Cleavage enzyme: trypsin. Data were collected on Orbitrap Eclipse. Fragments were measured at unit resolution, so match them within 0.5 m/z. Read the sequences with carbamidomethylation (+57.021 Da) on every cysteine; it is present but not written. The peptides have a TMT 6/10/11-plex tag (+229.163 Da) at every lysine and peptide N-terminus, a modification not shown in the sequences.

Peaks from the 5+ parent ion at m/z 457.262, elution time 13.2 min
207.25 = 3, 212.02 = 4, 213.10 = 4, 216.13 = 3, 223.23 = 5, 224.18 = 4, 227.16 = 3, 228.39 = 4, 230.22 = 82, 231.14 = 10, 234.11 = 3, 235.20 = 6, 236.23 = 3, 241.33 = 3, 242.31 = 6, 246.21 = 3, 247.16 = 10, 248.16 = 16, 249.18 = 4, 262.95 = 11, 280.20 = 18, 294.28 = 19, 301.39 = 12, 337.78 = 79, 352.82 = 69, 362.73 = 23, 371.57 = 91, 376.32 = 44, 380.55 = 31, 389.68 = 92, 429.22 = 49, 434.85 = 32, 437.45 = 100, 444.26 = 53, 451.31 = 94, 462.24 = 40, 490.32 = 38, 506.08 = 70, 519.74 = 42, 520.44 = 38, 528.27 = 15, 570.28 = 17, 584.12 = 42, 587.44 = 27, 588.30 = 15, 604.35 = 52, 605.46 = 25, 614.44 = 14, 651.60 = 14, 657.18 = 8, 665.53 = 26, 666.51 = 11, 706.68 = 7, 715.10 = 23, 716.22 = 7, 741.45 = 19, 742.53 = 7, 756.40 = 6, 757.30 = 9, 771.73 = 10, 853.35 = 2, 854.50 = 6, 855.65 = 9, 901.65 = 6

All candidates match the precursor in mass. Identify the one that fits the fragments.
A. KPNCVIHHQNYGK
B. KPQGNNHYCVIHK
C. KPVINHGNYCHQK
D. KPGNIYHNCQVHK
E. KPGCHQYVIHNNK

E, KPGCHQYVIHNNK.

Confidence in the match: confident
Assignments:
376.32,y1 +K
490.32,y2 +N
604.35,y3 +N
741.45,y4 +H
854.50,y5 +I
587.44,b1 +K
294.28,b1++
901.65,b4 +PGC
451.31,b4++
519.74,b5++ +H
584.12,b6++ +Q
389.68,b6+++
665.53,b7++ +Y
444.26,b7+++
715.10,b8++ +V
371.57,b3++ or y4++
771.73,b9++ or y10++
605.46,y3 iso1
742.53,y4 iso1